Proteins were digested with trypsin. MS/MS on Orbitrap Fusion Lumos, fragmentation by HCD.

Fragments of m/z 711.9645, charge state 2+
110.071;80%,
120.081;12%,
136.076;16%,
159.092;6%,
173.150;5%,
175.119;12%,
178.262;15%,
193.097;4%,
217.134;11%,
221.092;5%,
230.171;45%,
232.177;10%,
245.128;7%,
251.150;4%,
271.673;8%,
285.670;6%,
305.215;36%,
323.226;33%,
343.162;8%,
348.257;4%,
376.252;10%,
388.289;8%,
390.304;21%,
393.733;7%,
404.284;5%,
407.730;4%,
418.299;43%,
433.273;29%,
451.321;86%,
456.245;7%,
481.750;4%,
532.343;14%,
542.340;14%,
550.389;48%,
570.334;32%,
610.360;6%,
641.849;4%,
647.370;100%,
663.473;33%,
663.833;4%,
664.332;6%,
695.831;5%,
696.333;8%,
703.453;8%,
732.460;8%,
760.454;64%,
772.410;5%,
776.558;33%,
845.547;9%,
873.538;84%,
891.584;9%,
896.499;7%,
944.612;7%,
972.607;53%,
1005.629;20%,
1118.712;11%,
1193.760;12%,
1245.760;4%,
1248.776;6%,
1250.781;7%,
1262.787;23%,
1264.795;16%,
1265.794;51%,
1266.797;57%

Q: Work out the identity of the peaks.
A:
ion	m/z
y1 +K[+304.2071]	451.321
y2 +V	550.389
y3 +L	663.473
y4 +L	776.558
y5 +D	891.584
y6 +N	1005.629
b1 +[+304.2071]-L	418.299
b2 +N	532.343
b3 +D	647.370
b4 +L	760.454
b5 +L	873.538
b6 +V	972.607
a1	390.304
a4	732.460
a5	845.547
a6	944.612
parent-NH3^2	703.453
int. NDL	343.162
int. NDLL	456.245
whole tag	305.215

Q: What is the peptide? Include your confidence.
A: [+304.2071]-LNDLLVK[+304.2071]
ID confidence: almost certain